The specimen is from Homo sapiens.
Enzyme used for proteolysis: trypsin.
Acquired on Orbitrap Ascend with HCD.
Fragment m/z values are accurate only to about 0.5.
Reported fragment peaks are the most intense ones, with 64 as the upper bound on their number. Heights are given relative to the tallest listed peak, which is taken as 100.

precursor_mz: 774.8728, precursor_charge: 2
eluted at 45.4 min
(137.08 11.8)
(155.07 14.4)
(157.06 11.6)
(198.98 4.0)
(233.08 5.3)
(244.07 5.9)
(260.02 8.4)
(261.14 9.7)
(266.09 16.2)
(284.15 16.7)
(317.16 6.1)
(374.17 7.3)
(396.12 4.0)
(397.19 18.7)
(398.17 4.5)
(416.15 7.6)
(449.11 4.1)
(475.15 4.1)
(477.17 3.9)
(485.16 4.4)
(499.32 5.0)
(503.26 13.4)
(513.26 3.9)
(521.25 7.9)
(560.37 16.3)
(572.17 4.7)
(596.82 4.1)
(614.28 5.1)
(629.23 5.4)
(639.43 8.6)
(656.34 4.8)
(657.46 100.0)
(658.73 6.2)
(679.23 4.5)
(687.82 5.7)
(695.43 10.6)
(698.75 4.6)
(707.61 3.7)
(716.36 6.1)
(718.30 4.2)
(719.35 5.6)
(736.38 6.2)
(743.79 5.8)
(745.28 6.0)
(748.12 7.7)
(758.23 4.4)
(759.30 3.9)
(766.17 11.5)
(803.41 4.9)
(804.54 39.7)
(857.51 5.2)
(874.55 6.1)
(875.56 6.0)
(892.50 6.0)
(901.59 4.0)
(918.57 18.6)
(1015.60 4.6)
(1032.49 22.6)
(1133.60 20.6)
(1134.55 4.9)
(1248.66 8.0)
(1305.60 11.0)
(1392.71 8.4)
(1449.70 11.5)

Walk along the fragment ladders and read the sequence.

From precursor m/z 774.8728 and charge 2+, the neutral mass comes to 1547.731 Da.

y ladder, starting at 19.018 for water plus a proton, read from the C-terminus:
y? 155.07: +136.05 = a gap, left open
y? 284.15: +129.08 = E
y? 397.19: +113.04 = L/I
y? 560.37: +163.18 = Y
y? 657.46: +97.09 = P
y? 804.54: +147.08 = F
y? 918.57: +114.03 = N
y? 1032.49: +113.92 = N
y? 1133.60: +101.11 = T
y? 1305.60: +172.00 = a gap that may be A + T, or D + G (this step gives no order)
y? 1392.71: +87.11 = S
y? 1449.70: +56.99 = G
Step from the final y ion to the whole peptide (MH+): 99.04 = V

b-ion series, N-terminus onward, starting at 1.007 (a proton):
b? 157.06: +156.05 = a gap that may be R, or G + V (this step gives no order)
b? 244.07: +87.01 = S
b? 416.15: +172.08 = a gap that may be A + T, or D + G (this step gives no order)
b? 745.28: +329.13 = a gap, left open
b? 892.50: +147.22 = F

Partial sequence: VGS[gap 172.08]TNNFPYLE[gap 136.05]. L is written for L/I.

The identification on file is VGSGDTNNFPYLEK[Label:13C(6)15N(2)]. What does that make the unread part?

GD weighs 172.048, for the gap of 172.08.
K[Label:13C(6)15N(2)] weighs 136.109, for the gap of 136.05.
The whole peptide comes to 1547.735 Da, against 1547.731 measured.

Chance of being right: 0.99
Peak assignments: 137.08 is y1-H2O, 155.07 is y1, 157.06 is b2, 244.07 is b3, 266.09 is y2-H2O, 284.15 is y2, 397.19 is y3, 416.15 is b5, 499.32 is b6-H2O, 560.37 is y4, 614.28 is b7-NH3, 639.43 is y5-H2O, 657.46 is y5, 745.28 is b8, 766.17 is precursor-H2O++, 804.54 is y6, 874.55 is b9-H2O, 892.50 is b9, 901.59 is y7-NH3, 918.57 is y7, 1015.60 is y8-NH3, 1032.49 is y8, 1133.60 is y9, 1305.60 is y11, 1392.71 is y12, 1449.70 is y13